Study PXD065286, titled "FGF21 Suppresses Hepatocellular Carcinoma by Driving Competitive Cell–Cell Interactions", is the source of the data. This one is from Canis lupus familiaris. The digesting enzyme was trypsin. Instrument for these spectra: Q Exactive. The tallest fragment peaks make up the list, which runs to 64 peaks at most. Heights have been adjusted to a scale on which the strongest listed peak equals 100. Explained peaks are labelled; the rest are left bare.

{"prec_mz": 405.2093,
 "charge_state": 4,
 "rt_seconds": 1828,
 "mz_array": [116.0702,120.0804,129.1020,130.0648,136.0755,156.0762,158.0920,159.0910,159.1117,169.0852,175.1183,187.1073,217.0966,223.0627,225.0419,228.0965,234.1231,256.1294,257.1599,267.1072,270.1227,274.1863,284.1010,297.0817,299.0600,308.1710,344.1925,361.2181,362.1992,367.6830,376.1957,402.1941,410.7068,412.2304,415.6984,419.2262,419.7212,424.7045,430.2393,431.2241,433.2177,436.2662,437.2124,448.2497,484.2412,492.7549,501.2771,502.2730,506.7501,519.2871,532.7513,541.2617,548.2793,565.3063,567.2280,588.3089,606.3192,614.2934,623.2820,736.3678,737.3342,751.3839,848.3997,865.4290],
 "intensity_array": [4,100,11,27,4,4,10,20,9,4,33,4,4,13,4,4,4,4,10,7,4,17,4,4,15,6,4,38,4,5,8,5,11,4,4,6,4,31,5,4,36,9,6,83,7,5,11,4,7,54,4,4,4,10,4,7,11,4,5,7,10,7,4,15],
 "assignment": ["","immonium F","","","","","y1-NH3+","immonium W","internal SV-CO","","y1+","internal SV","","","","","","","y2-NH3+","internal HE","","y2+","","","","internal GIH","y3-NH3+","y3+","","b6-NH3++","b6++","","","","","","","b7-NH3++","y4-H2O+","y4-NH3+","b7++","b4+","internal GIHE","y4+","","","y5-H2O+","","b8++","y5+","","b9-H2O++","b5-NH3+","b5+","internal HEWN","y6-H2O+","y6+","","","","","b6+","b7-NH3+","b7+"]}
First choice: KGIHEWNFSASSVR
Probability: 99%
Molecular formula: C72H108N22O21 | Calculated monoisotopic mass: 1616.8059 Da | Explained intensity: 75% | Bonds covered: 10 of 13 | Protein match: mitogen-activated protein kinase kinase kinase (MAP3K5, A0A8C0M897) | Residues: 589-602